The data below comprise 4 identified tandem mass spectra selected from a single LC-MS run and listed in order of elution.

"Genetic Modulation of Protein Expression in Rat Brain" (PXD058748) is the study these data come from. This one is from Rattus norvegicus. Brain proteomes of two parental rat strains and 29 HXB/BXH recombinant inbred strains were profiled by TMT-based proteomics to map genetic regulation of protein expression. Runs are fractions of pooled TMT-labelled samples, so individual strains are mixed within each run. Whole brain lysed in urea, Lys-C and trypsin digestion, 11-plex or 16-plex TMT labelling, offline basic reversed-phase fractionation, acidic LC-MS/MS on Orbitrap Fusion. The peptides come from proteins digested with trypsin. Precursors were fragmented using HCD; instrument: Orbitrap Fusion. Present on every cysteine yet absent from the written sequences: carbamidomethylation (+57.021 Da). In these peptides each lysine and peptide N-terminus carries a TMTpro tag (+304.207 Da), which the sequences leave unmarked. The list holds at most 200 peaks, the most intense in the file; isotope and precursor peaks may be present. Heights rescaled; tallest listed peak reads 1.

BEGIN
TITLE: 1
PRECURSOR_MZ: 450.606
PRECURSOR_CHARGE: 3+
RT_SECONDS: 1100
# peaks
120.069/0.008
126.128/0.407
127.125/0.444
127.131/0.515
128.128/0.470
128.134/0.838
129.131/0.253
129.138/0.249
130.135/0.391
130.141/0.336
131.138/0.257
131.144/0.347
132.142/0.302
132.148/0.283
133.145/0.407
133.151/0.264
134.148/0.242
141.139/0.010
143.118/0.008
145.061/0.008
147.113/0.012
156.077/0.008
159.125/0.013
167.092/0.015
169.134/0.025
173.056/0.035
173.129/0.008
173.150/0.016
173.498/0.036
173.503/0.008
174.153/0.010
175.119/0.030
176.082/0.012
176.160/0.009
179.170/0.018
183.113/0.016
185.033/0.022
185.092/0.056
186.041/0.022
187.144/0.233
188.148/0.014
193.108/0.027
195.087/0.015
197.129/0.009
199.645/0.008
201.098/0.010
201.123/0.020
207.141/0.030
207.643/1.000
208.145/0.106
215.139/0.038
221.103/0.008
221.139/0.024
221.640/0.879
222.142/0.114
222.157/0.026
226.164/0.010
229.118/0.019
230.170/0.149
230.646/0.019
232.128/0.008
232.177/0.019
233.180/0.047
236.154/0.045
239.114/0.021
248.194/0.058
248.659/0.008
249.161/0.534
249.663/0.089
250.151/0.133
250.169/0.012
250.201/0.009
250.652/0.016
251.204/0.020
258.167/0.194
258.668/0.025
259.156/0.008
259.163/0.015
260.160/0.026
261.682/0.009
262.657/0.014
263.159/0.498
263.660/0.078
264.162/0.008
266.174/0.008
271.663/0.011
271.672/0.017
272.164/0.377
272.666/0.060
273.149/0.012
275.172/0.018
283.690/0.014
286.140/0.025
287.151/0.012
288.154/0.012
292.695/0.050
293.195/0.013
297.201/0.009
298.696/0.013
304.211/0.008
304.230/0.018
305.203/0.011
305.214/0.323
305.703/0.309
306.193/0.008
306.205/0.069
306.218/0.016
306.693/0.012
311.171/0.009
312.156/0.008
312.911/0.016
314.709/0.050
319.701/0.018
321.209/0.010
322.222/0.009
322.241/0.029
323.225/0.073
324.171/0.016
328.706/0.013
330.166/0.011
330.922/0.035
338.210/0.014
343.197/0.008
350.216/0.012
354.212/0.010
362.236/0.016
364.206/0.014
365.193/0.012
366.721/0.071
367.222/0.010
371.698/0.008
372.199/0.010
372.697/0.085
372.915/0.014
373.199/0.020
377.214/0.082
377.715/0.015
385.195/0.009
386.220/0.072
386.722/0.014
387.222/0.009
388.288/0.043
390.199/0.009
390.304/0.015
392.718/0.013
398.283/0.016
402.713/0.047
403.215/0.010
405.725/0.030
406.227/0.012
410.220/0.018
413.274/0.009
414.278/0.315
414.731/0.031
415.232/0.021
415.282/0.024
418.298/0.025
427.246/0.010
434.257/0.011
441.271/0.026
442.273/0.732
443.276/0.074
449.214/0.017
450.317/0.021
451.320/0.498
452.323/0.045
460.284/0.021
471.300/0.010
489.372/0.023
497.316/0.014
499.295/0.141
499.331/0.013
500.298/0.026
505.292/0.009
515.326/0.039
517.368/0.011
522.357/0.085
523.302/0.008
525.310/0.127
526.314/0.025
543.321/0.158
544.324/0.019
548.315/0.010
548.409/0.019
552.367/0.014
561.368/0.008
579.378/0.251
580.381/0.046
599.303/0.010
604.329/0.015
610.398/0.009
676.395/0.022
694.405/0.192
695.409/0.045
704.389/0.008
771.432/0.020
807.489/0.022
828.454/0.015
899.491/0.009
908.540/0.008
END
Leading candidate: HTLDGAK (prob. 95%)
Modified residues: only the fixed ones; Backbone bonds with an ion: 6 of 6; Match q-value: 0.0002; Protein match: Adenylate cyclase type 2 (Adcy2, P26769); Order taken from the database: none
Labelled peaks: 221.640 = b1(2+), 128.134 = reporter ion, 442.273 = b1, 127.131 = reporter ion, 263.159 = b2-H2O(2+), 128.128 = reporter ion, 127.125 = reporter ion, 126.128 = reporter ion, 133.145 = reporter ion, 130.135 = reporter ion, 272.164 = b2(2+), 131.144 = reporter ion, 130.141 = reporter ion, 305.214 = whole tag, 414.278 = a1, 132.142 = reporter ion, 132.148 = reporter ion, 133.151 = reporter ion, 131.138 = reporter ion, 129.131 = reporter ion, 579.378 = y3, 129.138 = reporter ion, 134.148 = reporter ion, 187.144 = int. TL-CO, 694.405 = y4, 543.321 = b2, 525.310 = b2-H2O, 222.142 = b1(2+) M+1, 522.357 = y2, 377.214 = b4-H2O(2+), 263.660 = b2-H2O(2+) M+1, 443.276 = b1 M+1, 386.220 = b4(2+), 272.666 = b2(2+) M+1, 580.381 = y3 M+1, 695.409 = y4 M+1, 515.326 = a2, 215.139 = int. TL, 173.056 = int. DG, 414.731 = b5(2+), 405.725 = b5-H2O(2+), 526.314 = b2-H2O M+1, 286.140 = int. LDG, 415.282 = a1 M+1, 676.395 = y4-H2O, 807.489 = y5, 415.232 = b5(2+) M+1, 201.123 = int. LD-CO, 771.432 = b4, 544.324 = b2 M+1, 229.118 = int. LD, 319.701 = b3-H2O(2+), 828.454 = b5, 377.715 = b4-H2O(2+) M+1, 386.722 = b4(2+) M+1, 188.148 = int. TL-CO M+1, 328.706 = b3(2+), 406.227 = b5-H2O(2+) M+1, 330.166 = int. TLD, 226.164 = y1(2+), 899.491 = b6, 387.222 = b4(2+) M+2, 261.682 = y2(2+), 197.129 = int. TL-H2O, 264.162 = b2-H2O(2+) M+2, 145.061 = int. DG-CO, 312.156 = int. TLD-H2O, 561.368 = y3-H2O, 908.540 = y6

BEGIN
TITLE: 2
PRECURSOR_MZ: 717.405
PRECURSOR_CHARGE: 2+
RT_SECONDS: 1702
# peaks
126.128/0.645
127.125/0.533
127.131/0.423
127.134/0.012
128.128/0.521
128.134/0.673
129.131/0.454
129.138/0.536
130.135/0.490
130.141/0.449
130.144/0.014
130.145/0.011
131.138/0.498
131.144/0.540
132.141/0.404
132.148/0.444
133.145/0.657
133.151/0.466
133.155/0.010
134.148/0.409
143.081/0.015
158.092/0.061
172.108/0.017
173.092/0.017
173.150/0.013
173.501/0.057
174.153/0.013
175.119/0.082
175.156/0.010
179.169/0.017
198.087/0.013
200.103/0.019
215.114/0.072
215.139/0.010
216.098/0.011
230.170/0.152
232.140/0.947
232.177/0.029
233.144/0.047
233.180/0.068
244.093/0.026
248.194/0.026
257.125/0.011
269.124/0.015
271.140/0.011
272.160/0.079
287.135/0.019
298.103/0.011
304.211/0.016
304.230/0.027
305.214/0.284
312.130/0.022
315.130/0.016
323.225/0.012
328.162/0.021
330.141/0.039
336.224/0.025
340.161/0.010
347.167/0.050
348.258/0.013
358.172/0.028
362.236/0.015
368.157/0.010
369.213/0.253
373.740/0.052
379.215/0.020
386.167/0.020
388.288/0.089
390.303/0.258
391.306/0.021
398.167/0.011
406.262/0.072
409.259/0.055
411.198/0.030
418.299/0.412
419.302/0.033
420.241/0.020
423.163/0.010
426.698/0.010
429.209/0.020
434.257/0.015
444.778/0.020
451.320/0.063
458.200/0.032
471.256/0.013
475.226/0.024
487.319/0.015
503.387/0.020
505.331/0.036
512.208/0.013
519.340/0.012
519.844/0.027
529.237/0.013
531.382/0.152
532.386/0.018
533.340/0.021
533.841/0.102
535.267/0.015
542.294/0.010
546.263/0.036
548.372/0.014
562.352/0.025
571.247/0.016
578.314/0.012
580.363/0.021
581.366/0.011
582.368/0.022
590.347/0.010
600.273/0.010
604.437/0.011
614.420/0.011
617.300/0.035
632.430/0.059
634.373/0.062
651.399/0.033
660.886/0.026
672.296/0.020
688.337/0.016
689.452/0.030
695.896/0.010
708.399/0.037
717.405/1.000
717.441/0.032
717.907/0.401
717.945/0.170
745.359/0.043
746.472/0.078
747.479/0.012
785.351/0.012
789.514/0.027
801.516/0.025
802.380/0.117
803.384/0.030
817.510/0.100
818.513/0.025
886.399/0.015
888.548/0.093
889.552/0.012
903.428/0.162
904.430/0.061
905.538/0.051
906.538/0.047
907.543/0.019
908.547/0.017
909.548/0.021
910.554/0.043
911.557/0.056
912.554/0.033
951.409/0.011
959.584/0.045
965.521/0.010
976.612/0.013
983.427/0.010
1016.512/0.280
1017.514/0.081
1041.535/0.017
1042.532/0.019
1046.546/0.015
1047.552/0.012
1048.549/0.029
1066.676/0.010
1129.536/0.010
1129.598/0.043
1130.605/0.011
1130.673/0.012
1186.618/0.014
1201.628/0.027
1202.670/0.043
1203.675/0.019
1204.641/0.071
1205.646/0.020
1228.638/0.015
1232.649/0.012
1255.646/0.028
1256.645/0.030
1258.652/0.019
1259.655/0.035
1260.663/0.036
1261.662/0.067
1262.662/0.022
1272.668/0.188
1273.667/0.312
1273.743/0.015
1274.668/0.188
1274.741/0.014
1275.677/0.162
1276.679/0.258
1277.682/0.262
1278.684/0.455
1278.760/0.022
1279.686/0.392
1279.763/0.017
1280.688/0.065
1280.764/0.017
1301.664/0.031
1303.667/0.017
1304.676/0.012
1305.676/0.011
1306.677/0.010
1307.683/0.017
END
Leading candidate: IITGGAAAQDGR (prob. 99%)
Modified residues: only the fixed ones; Backbone bonds with an ion: 11 of 11; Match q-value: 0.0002; Protein match: Disks large homolog 1 (Dlg1, Q62696); Order taken from the database: none
Labelled peaks: 717.405 = prec(2+), 232.140 = y2, 128.134 = reporter ion, 133.145 = reporter ion, 126.128 = reporter ion, 131.144 = reporter ion, 129.138 = reporter ion, 127.125 = reporter ion, 128.128 = reporter ion, 131.138 = reporter ion, 130.135 = reporter ion, 133.151 = reporter ion, 129.131 = reporter ion, 130.141 = reporter ion, 132.148 = reporter ion, 127.131 = reporter ion, 418.299 = b1, 134.148 = reporter ion, 132.141 = reporter ion, 717.907 = prec(2+) M+1, 305.214 = whole tag, 1016.512 = y11, 390.303 = a1, 903.428 = y10, 531.382 = b2, 802.380 = y9, 817.510 = b6, 888.548 = b7, 175.119 = y1, 1017.514 = y11 M+1, 272.160 = int. ITG, 746.472 = b5, 215.114 = y2-NH3, 904.430 = y10 M+1, 158.092 = y1-NH3, 632.430 = b3, 347.167 = y3, 233.144 = y2 M+1, 959.584 = b8, 745.359 = y8, 1202.670 = b10, 330.141 = y3-NH3, 708.399 = prec-H2O(2+), 546.263 = y5, 617.300 = y6, 419.302 = b1 M+1, 458.200 = y4-NH3, 803.384 = y9 M+1, 689.452 = b4, 789.514 = a6, 244.093 = int. QD, 818.513 = b6 M+1, 475.226 = y4, 391.306 = a1 M+1, 503.387 = a2, 386.167 = int. AAQD, 287.135 = int. TGGA, 200.103 = int. AQ, 1203.675 = b10 M+1, 532.386 = b2 M+1, 172.108 = int. AQ-CO, 315.130 = int. AQD, 688.337 = y7, 886.399 = y10-NH3, 143.081 = int. AA, 130.144 = reporter ion, 198.087 = int. TGG-H2O, 529.237 = y5-NH3, 785.351 = y9-NH3, 889.552 = b7 M+1, 127.134 = reporter ion, 747.479 = b5 M+1, 271.140 = int. AAQ, 604.437 = a3, 216.098 = int. TGG, 257.125 = int. GGAA, 614.420 = b3-H2O, 130.145 = reporter ion, 600.273 = y6-NH3, 133.155 = reporter ion, 215.139 = int. IT

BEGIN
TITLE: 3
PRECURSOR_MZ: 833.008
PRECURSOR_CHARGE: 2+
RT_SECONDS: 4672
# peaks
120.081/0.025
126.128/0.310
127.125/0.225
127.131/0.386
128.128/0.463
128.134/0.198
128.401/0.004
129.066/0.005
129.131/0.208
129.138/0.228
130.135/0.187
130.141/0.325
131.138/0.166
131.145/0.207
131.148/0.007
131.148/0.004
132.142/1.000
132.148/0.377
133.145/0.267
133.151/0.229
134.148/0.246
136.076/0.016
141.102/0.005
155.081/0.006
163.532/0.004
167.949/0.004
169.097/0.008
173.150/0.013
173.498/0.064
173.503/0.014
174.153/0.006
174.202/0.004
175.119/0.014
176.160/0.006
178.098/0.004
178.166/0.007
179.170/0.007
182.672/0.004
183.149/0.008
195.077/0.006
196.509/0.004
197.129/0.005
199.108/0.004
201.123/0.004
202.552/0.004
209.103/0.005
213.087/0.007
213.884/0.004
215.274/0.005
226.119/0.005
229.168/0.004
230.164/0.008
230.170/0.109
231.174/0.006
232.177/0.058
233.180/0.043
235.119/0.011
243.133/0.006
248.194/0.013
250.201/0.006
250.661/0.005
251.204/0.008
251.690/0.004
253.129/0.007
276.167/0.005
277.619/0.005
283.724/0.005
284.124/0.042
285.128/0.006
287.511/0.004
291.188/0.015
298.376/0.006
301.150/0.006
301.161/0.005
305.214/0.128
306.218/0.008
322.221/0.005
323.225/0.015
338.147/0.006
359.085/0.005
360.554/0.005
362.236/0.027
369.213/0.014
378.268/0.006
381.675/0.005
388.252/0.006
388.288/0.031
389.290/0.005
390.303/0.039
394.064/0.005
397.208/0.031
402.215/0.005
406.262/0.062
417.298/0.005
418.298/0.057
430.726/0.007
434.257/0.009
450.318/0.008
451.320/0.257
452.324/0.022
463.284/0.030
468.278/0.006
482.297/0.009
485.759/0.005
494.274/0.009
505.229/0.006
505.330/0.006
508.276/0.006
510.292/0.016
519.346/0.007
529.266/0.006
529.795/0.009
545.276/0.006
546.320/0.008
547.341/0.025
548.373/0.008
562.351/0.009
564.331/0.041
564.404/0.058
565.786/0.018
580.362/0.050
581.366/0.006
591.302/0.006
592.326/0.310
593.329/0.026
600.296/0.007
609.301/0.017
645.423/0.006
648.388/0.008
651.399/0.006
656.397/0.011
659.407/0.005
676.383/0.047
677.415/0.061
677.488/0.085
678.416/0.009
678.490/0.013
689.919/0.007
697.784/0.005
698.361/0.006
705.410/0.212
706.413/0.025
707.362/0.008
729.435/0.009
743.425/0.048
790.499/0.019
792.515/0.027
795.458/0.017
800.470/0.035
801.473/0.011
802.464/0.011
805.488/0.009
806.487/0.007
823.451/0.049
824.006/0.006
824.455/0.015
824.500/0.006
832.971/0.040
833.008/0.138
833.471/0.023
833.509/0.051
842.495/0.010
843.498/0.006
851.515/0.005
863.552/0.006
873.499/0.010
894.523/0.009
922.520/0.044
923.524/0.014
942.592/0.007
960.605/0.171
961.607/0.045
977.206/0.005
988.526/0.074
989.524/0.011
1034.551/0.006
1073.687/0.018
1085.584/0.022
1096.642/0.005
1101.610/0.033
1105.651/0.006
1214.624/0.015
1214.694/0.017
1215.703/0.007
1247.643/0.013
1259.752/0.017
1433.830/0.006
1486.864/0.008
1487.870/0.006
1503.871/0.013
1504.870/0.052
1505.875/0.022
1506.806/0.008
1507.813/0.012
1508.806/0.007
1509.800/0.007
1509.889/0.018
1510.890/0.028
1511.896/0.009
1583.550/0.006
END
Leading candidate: TGEIPADLLK (prob. 99%)
Modified residues: only the fixed ones; Backbone bonds with an ion: 9 of 9; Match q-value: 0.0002; Protein match: Erythrocyte membrane protein band 4.1-like 3 (Epb41l3, A0A8I6AAL7); Order taken from the database: none
Labelled peaks: 132.142 = reporter ion, 128.128 = reporter ion, 127.131 = reporter ion, 132.148 = reporter ion, 130.141 = reporter ion, 126.128 = reporter ion, 592.326 = b3, 133.145 = reporter ion, 451.320 = y1, 134.148 = reporter ion, 133.151 = reporter ion, 129.138 = reporter ion, 127.125 = reporter ion, 705.410 = b4, 129.131 = reporter ion, 131.145 = reporter ion, 128.134 = reporter ion, 130.135 = reporter ion, 960.605 = y6, 131.138 = reporter ion, 833.008 = prec(2+), 305.214 = whole tag, 677.488 = y3, 988.526 = b7, 406.262 = b1, 677.415 = a4, 564.404 = y2, 833.509 = prec(2+) M+1, 961.607 = y6 M+1, 284.124 = int. PAD, 564.331 = a3, 1101.610 = b8, 397.208 = int. GEIP, 463.284 = b2, 792.515 = y4, 593.329 = b3 M+1, 706.413 = b4 M+1, 452.324 = y1 M+1, 1073.687 = y7, 1259.752 = y9, 1214.694 = b9, 510.292 = int. PADLL, 678.490 = y3 M+1, 802.464 = b5, 989.524 = b7 M+1, 873.499 = b6, 678.416 = a4 M+1, 306.218 = whole tag M+1, 169.097 = int. PA, 1215.703 = b9 M+1, 131.148 = reporter ion, 942.592 = y6-H2O, 863.552 = y5, 824.006 = prec-H2O(2+), 243.133 = int. EI, 378.268 = a1, 285.128 = int. PAD M+1, 141.102 = int. PA-CO, 131.148 = reporter ion

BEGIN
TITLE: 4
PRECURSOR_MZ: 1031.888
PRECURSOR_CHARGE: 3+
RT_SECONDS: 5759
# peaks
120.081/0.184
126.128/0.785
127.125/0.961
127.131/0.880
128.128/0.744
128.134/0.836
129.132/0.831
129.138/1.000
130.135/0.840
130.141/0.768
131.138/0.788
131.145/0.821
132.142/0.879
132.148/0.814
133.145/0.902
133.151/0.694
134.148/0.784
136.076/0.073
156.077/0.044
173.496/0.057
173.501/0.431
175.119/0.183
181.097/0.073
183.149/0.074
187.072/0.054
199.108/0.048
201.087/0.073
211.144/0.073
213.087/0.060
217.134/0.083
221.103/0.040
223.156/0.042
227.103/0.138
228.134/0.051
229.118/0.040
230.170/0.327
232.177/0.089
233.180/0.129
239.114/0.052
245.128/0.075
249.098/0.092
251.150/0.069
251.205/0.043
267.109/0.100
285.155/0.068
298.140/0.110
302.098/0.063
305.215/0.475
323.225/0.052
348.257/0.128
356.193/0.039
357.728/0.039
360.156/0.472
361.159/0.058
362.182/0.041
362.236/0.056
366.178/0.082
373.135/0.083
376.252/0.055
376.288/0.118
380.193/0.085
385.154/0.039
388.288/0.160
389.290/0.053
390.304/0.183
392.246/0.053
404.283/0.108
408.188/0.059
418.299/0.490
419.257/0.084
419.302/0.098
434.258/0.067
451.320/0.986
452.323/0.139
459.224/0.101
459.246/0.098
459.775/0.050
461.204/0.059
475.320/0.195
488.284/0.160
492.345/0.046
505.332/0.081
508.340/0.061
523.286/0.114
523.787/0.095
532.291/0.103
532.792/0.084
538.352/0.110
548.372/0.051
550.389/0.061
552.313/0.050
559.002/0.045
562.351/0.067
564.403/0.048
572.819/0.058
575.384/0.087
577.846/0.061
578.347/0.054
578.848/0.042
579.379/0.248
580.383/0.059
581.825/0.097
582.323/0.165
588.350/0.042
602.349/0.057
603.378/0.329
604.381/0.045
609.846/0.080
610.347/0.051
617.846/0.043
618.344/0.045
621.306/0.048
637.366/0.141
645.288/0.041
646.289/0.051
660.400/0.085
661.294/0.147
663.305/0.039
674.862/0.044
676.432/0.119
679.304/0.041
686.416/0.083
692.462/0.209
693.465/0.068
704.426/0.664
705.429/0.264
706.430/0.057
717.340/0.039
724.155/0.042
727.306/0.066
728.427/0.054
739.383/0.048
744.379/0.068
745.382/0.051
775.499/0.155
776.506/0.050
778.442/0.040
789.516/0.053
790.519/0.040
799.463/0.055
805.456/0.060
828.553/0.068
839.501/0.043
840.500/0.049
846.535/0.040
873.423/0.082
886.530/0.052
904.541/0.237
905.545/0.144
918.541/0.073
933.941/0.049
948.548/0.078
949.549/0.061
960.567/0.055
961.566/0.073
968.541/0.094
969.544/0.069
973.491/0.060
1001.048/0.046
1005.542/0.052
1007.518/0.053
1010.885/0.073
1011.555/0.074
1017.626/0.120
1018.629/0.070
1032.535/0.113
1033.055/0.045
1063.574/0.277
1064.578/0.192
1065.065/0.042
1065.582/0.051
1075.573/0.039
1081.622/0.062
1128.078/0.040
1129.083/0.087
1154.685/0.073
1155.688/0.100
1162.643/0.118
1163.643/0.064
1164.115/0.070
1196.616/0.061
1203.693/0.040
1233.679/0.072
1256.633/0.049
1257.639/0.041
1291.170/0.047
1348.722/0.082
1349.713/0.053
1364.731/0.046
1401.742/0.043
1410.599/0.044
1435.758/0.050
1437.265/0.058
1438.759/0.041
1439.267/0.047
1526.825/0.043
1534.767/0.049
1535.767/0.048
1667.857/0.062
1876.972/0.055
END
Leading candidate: LGQTPFDVADEGLVEHLEM[+15.9949]LQK (prob. 99%)
Modified residues: oxidation on M19; Backbone bonds with an ion: 16 of 21; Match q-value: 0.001; Protein match: Protein phosphatase 1 regulatory subunit (Ppp1r12b, A6ICC9); Order taken from the database: P5-F6, D10-G12, L13-E15
Labelled peaks: 129.138 = reporter ion, 451.320 = y1, 127.125 = reporter ion, 133.145 = reporter ion, 127.131 = reporter ion, 132.142 = reporter ion, 130.135 = reporter ion, 128.134 = reporter ion, 129.132 = reporter ion, 131.145 = reporter ion, 132.148 = reporter ion, 131.138 = reporter ion, 126.128 = reporter ion, 134.148 = reporter ion, 130.141 = reporter ion, 128.128 = reporter ion, 133.151 = reporter ion, 704.426 = b4, 418.299 = b1, 305.215 = whole tag, 360.156 = int. PFD, 603.378 = b3, 1063.574 = b7, 705.429 = b4 M+1, 579.379 = y2, 904.541 = y5-CH4SO, 692.462 = y3, 475.320 = b2, 1064.578 = b7 M+1, 120.081 = immonium F, 390.304 = a1, 775.499 = y4-CH4SO, 905.545 = y5-CH4SO M+1, 452.323 = y1 M+1, 1017.626 = y6-CH4SO, 676.432 = a4, 1162.643 = b8, 459.224 = int. PFDV, 1155.688 = y7-CH4SO M+1, 419.302 = b1 M+1, 968.541 = y5, 575.384 = a3, 380.193 = int. EHL, 686.416 = b4-H2O, 373.135 = int. ADEG, 366.178 = int. VEH, 609.846 = y7(2+), 948.548 = b6, 1154.685 = y7-CH4SO, 1233.679 = b9, 1018.629 = y6-CH4SO M+1, 969.544 = y5 M+1, 693.465 = y3 M+1, 562.351 = y2-NH3, 1163.643 = b8 M+1, 302.098 = int. DEG, 1081.622 = y6, 577.846 = y7-CH4SO(2+), 949.549 = b6 M+1, 580.383 = y2 M+1, 461.204 = int. TPFD, 361.159 = int. PFD M+1, 706.430 = b4 M+2, 578.347 = y7-CH4SO(2+) M+1, 610.347 = y7(2+) M+1, 1065.582 = b7 M+2, 776.506 = y4-CH4SO M+1, 1534.767 = b12, 1535.767 = b12 M+1, 604.381 = b3 M+1, 839.501 = y4, 578.848 = y7-CH4SO(2+) M+2, 362.182 = int. EHL-H2O, 645.288 = int. PFDVAD, 1128.078 = b18(2+)